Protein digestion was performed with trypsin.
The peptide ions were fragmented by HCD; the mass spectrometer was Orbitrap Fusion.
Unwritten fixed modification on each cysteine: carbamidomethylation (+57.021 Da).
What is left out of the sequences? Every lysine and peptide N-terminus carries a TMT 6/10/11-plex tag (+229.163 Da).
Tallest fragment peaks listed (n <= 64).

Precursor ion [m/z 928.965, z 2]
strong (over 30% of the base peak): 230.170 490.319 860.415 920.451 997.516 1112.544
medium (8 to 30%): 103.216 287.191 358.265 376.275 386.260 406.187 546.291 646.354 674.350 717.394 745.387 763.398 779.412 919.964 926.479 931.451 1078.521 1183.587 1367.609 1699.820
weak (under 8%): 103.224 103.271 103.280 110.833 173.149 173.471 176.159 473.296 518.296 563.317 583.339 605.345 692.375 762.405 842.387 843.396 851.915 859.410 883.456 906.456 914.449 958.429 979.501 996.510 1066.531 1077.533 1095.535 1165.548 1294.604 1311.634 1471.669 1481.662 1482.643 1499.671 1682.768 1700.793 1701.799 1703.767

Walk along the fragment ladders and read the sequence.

The precursor, m/z 928.965 with charge state 2+, has neutral mass 1855.915 Da.

y series | from C-terminus | start H2O + H+ (19.018):
y1 376.275: +357.257 = K(+229.16)
y2 490.319: +114.044 = N
y3 605.345: +115.026 = D
y4 692.375: +87.030 = S
y5 779.412: +87.037 = S
y6 926.479: +147.067 = F
y7 997.516: +71.037 = A
y8 1112.544: +115.028 = a mass that would fit D
y9 1183.587: +71.043 = A
y10 1311.634: +128.047 = Q
y11 1471.669: +160.035 = C(+57.02)
Step from the last y ion to MH+: 385.25 = a gap (could be R, or G + V, after taking off the terminal +229.16, in either order)

b ladder from the N-terminus, baseline proton = 1.007:
b1 287.191: +286.184 = G with the terminal +229.16
b2 386.260: +99.069 = V
b3 546.291: +160.031 = C(+57.02)
b4 674.350: +128.059 = Q
b5 745.387: +71.037 = A
b6 860.415: +115.028 = a mass that would fit D
b7 931.451: +71.036 = A
b8 1078.521: +147.070 = F
b9 1165.548: +87.027 = S
b11 1367.609: +202.061 = a gap (could be A + M, or D + S, in either order)
b12 1481.662: +114.053 = N
From the final b ion to the full peptide (MH+, water subtracted): 357.25 = K(+229.16)

Putting the steps together: GVCQA[115.028 Da]AFSSDNK. This is not a full sequence.

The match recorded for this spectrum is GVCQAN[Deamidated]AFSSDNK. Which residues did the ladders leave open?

- N[Deamidated]: calculated 115.027, observed 115.028
Total: 1855.914 Da calculated, 1855.915 Da from the precursor.

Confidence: confident, 99%
Identified fragments:
- whole tag, 230.170
- b1, 287.191
- a2, 358.265
- y1, 376.275
- b2, 386.260
- y2-NH3, 473.296
- y2, 490.319
- a3, 518.296
- b3, 546.291
- y3, 605.345
- a4, 646.354
- b4, 674.350
- y4, 692.375
- a5, 717.394
- b5, 745.387
- y5, 779.412
- b6, 860.415
- parent-H2O^2+, 919.964
- parent-NH3^2+, 920.451
- y6, 926.479
- b7, 931.451
- y7-H2O, 979.501
- y7, 997.516
- b8, 1078.521
- y8, 1112.544
- b9, 1165.548
- y9, 1183.587
- y10-NH3, 1294.604
- y10, 1311.634
- b11, 1367.609
- y11, 1471.669
- b12, 1481.662